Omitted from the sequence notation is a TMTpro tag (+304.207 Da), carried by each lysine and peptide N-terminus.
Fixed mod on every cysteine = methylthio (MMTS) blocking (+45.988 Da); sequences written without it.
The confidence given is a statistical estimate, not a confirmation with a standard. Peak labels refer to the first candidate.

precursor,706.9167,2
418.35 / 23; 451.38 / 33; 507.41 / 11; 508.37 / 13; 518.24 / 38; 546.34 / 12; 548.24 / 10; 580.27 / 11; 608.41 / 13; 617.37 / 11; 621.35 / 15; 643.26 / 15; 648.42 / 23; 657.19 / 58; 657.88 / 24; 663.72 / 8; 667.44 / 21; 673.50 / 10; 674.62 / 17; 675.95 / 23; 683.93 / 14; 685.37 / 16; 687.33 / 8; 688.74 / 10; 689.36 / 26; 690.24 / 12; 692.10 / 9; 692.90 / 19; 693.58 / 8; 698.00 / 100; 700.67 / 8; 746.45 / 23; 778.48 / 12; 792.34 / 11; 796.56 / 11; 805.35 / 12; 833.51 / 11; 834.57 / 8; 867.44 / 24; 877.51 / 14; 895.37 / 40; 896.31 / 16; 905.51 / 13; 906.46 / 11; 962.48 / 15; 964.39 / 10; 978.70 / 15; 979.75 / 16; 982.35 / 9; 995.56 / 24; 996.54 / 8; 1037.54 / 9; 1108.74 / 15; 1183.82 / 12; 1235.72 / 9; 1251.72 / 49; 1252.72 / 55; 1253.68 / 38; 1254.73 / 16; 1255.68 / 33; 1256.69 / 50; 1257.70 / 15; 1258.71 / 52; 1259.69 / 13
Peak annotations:
ion	m/z
p-H2O++	698.00
a2+	518.24
y1+	451.38
y6+	995.56
y5+	867.44
b4+	746.45
b1+	418.35
y3+	667.44
b6+	962.48
b2+	546.34
y4-H2O+	778.48
y4+	796.56
b5+	833.51
y2+	580.27
b3+	617.37
y6+ 13C	996.54
Match: LQAESEK
Assignment confidence: possible, 50%
Close rivals: IQAESEK [possible, 50%]
The sequence fits with Ile and with Leu.
Measured neutral mass: 1411.819 Da

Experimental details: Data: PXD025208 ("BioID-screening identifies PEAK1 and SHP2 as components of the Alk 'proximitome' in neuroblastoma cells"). This sample is of Homo sapiens origin. Experimental condition: strain: neuroblastoma cell line expressing inducible ALK-BirA*; material: cells; extract: streptavidin pull-down of biotinylated proteins. The peptides come from proteins digested with trypsin. Which instrument and fragmentation? Orbitrap Fusion Lumos and CID. Fragments were measured at unit resolution, so match them within 0.5 m/z.